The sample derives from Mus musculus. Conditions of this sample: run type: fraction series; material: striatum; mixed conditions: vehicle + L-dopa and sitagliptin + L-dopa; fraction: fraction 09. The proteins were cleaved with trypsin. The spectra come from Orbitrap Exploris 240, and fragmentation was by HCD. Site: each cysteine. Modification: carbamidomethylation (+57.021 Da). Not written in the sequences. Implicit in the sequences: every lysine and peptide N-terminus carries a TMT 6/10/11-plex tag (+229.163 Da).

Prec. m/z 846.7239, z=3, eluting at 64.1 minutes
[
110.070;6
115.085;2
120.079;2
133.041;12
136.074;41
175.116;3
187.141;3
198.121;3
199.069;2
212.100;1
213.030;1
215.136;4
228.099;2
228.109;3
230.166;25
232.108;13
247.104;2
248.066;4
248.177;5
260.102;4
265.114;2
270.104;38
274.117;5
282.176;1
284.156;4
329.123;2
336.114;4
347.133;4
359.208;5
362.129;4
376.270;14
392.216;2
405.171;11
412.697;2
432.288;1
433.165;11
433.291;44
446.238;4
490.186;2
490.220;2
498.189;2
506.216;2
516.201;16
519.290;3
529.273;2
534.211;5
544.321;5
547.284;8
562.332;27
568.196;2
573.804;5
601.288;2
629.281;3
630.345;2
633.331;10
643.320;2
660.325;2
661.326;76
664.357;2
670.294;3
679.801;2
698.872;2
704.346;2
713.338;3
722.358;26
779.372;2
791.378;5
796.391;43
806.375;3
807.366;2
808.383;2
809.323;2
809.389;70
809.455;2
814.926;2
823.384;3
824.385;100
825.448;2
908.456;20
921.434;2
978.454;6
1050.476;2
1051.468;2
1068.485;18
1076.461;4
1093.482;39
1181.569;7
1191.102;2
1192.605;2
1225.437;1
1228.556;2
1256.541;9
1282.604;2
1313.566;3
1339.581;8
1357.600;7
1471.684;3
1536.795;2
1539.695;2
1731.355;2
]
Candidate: ESTNYPGDYTLCVSCEGK - 0.99
Cleavages seen: 17 of 17; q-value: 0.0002; Protein: Tyrosine-protein kinase CSK (Csk, P41241); Protein positions: 108-125; Neutral mass: 2537.150 Da; Stretches of unproven order: none
What each peak is:
* 133.041 = imm C(cam)
* 136.074 = imm Y
* 187.141 = TL-CO internal
* 215.136 = TL internal
* 230.166 = cleaved tag
* 232.108 = CV-CO internal
* 247.104 = YT-H2O internal
* 248.066 = SC internal
* 260.102 = CV internal
* 265.114 = YT internal
* 270.104 = PGD internal
* 274.117 = LC internal
* 329.123 = CVS-H2O internal
* 336.114 = GDY internal
* 347.133 = CVS internal
* 359.208 = b1
* 376.270 = y1
* 433.165 = YPGD internal
* 433.291 = y2
* 446.238 = b2
* 519.290 = a3
* 529.273 = b3-H2O
* 534.211 = PGDYT internal
* 544.321 = y3-H2O
* 547.284 = b3
* 562.332 = y3
* 633.331 = a4
* 643.320 = b4-H2O
* 661.326 = b4
* 704.346 = y4-H2O
* 722.358 = y4
* 791.378 = y5-H2O
* 796.391 = a5
* 806.375 = b5-H2O
* 807.366 = b5-NH3
* 809.389 = y5
* 824.385 = b5
* 908.456 = y6
* 921.434 = b6
* 978.454 = b7
* 1050.476 = y7-H2O
* 1051.468 = y7-NH3
* 1068.485 = y7
* 1076.461 = b8-NH3
* 1093.482 = b8
* 1181.569 = y8
* 1228.556 = a9
* 1256.541 = b9
* 1282.604 = y9
* 1339.581 = b10-H2O
* 1357.600 = b10